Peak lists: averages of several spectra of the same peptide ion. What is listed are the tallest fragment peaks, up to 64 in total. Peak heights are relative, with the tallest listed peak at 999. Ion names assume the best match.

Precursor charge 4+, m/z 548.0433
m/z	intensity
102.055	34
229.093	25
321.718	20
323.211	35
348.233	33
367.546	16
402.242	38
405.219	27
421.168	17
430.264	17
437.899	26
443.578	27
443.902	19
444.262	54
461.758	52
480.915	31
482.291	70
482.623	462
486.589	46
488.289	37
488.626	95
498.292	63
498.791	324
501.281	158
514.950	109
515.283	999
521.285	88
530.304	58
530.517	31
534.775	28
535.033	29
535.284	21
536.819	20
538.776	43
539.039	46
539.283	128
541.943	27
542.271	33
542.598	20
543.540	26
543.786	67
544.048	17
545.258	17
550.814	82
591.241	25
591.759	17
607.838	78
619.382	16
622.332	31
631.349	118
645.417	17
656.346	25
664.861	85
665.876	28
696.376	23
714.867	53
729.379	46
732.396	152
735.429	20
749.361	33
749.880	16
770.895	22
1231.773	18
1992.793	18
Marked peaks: 402.242 is y3 +NIR; 530.304 is y4 +Q; 631.349 is y5 +T; 732.396 is y6 +T; 545.258 is y9^2 +NNE; 645.417 is b3 +(itraq4)-K(itraq4)LD; 323.211 is b3^2; 444.262 is b5^2 +NQ; 501.281 is b6^2 +N; 550.814 is b7^2 +V; 607.838 is b8^2 +N; 664.861 is b9^2 +N; 729.379 is b10^2 +E; 656.346 is b9-NH3^2; 770.895 is b11-H2O^2; 543.540 is precursor-H2O^4; 543.786 is precursor-NH3^4; 102.055 is E immonium
Likeliest peptide: (itraq4)-K(itraq4)LDNQNVNNETTQNIR
Est. probability: 0.99
Modified residues: an iTRAQ 4-plex tag on the N-terminus and an iTRAQ 4-plex tag on K1 | Elemental formula: C84[13C]6H153N29[15N]2O32 | Monoisotopic mass: 2188.1440 Da | Backbone bonds with an ion: 10 of 15

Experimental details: organism=Plasmodium falciparum. Frag. method: HCD.